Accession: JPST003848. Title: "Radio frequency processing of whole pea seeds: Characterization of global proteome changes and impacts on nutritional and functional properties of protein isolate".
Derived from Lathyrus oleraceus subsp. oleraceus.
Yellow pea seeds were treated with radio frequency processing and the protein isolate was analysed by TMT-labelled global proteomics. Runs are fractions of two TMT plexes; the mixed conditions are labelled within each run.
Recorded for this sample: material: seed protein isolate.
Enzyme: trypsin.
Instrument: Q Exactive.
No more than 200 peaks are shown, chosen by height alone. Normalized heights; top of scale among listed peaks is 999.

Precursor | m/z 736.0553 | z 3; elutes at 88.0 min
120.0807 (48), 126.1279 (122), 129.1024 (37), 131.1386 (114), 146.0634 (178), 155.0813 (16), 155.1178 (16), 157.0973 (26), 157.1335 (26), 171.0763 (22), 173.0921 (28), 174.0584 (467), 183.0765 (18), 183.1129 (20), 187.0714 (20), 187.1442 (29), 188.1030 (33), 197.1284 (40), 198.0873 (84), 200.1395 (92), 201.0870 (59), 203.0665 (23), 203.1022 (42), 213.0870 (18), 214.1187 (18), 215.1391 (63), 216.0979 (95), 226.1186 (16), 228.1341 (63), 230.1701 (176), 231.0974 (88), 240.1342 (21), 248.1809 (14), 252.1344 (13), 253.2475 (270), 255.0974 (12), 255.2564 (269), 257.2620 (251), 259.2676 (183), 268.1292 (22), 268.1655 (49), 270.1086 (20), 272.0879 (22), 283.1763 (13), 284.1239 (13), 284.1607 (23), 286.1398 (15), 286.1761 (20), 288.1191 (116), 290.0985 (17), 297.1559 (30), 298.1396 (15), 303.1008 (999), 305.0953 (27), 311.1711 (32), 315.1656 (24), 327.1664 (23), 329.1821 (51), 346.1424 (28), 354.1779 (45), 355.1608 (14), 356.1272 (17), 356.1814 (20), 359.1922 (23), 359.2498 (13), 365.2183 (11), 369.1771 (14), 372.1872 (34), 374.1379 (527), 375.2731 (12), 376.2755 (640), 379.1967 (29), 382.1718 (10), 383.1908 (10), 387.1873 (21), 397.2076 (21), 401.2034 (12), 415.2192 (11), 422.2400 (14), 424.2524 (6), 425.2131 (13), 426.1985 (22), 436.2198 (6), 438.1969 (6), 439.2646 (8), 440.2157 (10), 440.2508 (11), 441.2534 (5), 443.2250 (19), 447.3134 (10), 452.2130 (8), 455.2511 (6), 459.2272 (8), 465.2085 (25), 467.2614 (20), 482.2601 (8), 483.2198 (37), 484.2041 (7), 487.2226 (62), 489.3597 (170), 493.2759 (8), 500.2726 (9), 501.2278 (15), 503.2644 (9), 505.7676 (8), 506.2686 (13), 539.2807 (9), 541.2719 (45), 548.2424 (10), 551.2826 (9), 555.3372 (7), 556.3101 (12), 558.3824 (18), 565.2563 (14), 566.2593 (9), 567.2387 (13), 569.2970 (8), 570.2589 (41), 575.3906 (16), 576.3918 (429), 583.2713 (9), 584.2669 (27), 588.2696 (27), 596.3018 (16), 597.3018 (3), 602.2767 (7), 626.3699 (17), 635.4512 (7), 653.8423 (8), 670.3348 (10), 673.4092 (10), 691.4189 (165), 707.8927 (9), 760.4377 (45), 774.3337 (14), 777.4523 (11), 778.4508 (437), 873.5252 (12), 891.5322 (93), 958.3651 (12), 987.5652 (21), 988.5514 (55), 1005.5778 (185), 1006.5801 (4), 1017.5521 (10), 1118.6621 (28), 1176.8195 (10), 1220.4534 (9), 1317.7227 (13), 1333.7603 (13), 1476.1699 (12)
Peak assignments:
y1 376.2755
y2 489.3597
y3 576.3918
y4 691.4189
y5 778.4508
y6 891.5322
y7 1005.5778
y8 1118.6621
y10 1333.7603
b1 174.0584
b2 303.1008
b3 374.1379
b4 487.2226
b5 588.2696
b7 774.3337
y1-NH3 359.2498
y3-H2O 558.3824
y4-H2O 673.4092
y5-H2O 760.4377
y6-H2O 873.5252
y7-H2O 987.5652
y7-NH3 988.5514
b3-H2O 356.1272
b5-H2O 570.2589
a1 146.0634
a3 346.1424
a4 459.2272
int GV-CO 129.1024
int GV 157.0973
int EA-CO 173.0921
int EA-H2O 183.0765
int EG 187.0714
int IT-CO 187.1442
int NT-CO 188.1030
int IT-H2O 197.1284
int NT-H2O 198.0873
int IN-CO 200.1395
int EA 201.0870
int SD 203.0665
int TE-CO 203.1022
int TE-H2O 213.0870
int VN 214.1187
int IT 215.1391
int NT 216.0979
int IN 228.1341
int TE 231.0974
int EGV-H2O 268.1292
int AIT-H2O 268.1655
int TEG-H2O 270.1086
int SDS-H2O 272.0879
int EGV 286.1398
int AIT 286.1761
int TEG 288.1191
int SDS 290.0985
int VNT-H2O 297.1559
int NTI-H2O 311.1711
int VNT 315.1656
int NTI 329.1821
int GVNT 372.1872
int TEGV 387.1873
int ITEG 401.2034
int EAIT 415.2192
int NTIN 443.2250
whole tag 230.1701
reporter ion 126.1279
reporter ion 131.1386
y7 13C 1006.5801
Sequences that fit:
* [+42.0106]-MEAITEGVNTINISDSIK[+229.1629] [0.99]
Mods: acetylation on the N-terminus and a TMT 6/10/11-plex tag on K18
Elemental formula: C91[13C]4H161N22[15N]O34S
Mass error: +1.8 ppm
Backbone bonds with an ion: 15 of 17
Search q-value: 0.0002
Protein: DNA/RNA-binding protein Alba-like domain-containing protein (KIW84_077050, A0A9D5A237)